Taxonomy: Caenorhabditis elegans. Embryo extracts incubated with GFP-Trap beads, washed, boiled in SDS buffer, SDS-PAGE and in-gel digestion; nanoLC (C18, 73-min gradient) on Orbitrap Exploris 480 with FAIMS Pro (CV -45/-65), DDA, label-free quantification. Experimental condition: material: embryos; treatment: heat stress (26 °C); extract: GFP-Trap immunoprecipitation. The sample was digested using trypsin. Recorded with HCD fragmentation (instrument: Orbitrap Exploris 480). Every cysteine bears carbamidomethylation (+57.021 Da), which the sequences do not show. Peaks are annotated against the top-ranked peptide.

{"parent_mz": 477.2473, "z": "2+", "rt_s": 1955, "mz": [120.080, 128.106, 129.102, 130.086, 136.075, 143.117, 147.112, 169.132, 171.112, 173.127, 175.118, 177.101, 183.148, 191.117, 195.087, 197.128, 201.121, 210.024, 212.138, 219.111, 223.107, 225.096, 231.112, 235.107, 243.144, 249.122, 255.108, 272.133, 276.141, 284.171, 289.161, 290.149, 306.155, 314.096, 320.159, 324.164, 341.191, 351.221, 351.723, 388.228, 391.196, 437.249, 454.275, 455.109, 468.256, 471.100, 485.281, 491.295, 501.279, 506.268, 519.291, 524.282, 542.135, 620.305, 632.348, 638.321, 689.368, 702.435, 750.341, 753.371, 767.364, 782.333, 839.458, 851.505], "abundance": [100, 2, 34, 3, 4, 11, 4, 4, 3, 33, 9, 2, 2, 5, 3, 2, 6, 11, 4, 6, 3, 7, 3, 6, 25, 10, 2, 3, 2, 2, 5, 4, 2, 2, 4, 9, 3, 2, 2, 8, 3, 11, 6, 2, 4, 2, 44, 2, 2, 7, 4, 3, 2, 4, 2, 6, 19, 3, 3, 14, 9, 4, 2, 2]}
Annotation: imm F = 120.080 | a(2) = 173.127 | y(1) = 175.118 | b(2) = 201.121 | y(5)-CH4SO = 632.348 | y(6)-CH4SO = 689.368 | y(6) = 753.371
Peptide matches:
1. SIGNM[Oxidation]FLR: 0.70
Measured neutral mass: 952.480 Da